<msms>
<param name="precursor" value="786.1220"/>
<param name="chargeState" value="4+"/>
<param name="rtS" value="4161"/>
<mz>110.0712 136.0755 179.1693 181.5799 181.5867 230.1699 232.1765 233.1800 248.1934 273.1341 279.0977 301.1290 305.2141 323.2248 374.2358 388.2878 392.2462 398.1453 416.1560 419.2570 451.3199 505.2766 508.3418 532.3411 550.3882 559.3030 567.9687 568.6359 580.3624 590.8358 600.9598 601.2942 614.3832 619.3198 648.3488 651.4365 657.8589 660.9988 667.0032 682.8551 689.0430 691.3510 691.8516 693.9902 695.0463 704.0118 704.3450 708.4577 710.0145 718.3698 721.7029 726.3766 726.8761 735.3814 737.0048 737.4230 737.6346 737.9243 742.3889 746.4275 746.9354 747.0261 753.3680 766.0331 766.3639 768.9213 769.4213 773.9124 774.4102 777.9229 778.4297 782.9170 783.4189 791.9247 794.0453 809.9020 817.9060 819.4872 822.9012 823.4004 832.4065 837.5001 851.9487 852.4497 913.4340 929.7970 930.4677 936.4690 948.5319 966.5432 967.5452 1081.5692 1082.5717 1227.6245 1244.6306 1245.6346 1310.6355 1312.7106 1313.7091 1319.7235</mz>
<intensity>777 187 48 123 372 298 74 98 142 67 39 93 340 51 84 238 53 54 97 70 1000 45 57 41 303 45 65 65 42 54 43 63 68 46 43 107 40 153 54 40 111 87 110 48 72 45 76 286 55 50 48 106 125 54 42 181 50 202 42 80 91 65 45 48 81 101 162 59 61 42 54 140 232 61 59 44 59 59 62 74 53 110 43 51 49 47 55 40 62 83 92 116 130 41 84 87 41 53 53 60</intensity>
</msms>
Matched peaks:
110.0712  imm(H)
136.0755  imm(Y)
305.2141  tag ion
419.2570  y5^2
451.3199  y1
505.2766  b2-H3PO4
550.3882  y2
590.8358  b5-H3PO4^2
619.3198  b3-H3PO4
648.3488  b6-H3PO4^2
651.4365  y3
708.4577  y4
735.3814  b8-H3PO4^2
791.9247  b9-H3PO4^2
819.4872  y5-H2O
832.4065  b9-NH3^2
837.5001  y5
948.5319  y6-H2O
966.5432  y6
967.5452  y6+i
1081.5692  y7
1082.5717  y7+i
Candidates, best first: {"(+304.21)-S(+79.97)MNEK(+304.21)DSSIHY(+79.97)DEEGTVK(+304.21)": "35%", "(+304.21)-S(+79.97)MNEK(+304.21)DS(+79.97)SIHYDEEGTVK(+304.21)": "35%", "(+304.21)-S(+79.97)MNEK(+304.21)DSS(+79.97)IHYDEEGTVK(+304.21)": "25%"}
Protein: Uncharacterized protein (PF3D7_1237900, Q8I544)
Residues: 796-813
Observed mass: 3140.459 Da

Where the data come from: Species sampled: Plasmodium falciparum 3D7. Sample details: strain: 3D7; material: schizonts; treatment: compound 2 for 2 h then washout for 15 min; extract: phosphopeptides (SMOAC TiO2 and Fe-NTA), high pH reversed-phase fraction; tmt mix: PKG-GFP control, pkg T695A and pkg T695E lines (rapamycin treated), 3 biological x 2 technical replicates; fraction: 4. Proteins were subjected to digestion with trypsin. Instrument: Orbitrap Eclipse, HCD.